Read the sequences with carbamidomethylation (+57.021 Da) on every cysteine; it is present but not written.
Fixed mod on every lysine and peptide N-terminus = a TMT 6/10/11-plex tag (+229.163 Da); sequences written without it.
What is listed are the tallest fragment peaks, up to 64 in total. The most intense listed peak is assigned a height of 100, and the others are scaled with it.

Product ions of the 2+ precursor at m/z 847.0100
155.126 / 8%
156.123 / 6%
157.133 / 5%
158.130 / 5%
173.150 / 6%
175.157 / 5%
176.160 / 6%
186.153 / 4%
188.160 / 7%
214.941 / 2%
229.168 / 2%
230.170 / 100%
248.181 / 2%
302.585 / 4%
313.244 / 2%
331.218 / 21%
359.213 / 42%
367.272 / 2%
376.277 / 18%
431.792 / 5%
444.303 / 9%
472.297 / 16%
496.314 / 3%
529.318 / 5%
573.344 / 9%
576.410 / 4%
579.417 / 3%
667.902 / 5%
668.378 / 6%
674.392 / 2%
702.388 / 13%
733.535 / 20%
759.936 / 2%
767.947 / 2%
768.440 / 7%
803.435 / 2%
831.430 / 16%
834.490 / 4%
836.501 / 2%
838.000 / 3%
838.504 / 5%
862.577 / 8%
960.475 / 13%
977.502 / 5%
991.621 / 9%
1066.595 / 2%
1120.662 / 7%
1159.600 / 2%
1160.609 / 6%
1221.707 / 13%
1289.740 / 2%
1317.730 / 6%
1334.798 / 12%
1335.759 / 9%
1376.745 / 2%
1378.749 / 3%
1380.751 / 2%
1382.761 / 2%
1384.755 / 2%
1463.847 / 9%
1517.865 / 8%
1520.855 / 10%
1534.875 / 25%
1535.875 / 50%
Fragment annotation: 230.170 intact tag, 359.213 b1, 331.218 a1, 733.535 y2, 376.277 y1, 472.297 b2, 831.430 b5, 1221.707 y6, 960.475 b6, 702.388 b4, 1334.798 y7, 444.303 a2, 991.621 y4, 573.344 b3, 862.577 y3, 1120.662 y5, 1317.730 b7, 667.902 y7^2+, 838.504 parent-H2O^2+ M+1, 838.000 parent-H2O^2+, 496.314 y4^2+, 674.392 a4, 803.435 a5, 1289.740 a7
Peptide call: ELTEEEKK
Probability correct: 0.99
Not ruled out: none
PTMs: only the fixed ones
Molecular formula: C66[13C]12H132N13[15N]3O24
Precursor mass error: +8.3 ppm
Explained intensity: 59%
Backbone bonds with an ion: 7 of 7
Source protein: Titin (Ttn, A2ASS6)
Species: Mus musculus
Neutral mass: 1692.005 Da

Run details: Origin (species): Mus musculus. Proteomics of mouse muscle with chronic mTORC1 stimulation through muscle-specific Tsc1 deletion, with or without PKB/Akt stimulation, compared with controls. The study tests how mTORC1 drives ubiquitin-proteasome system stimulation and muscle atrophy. Experimental condition: material: skeletal muscle. Proteins were proteolysed with trypsin. Measurements were performed with Q Exactive HF as the instrument.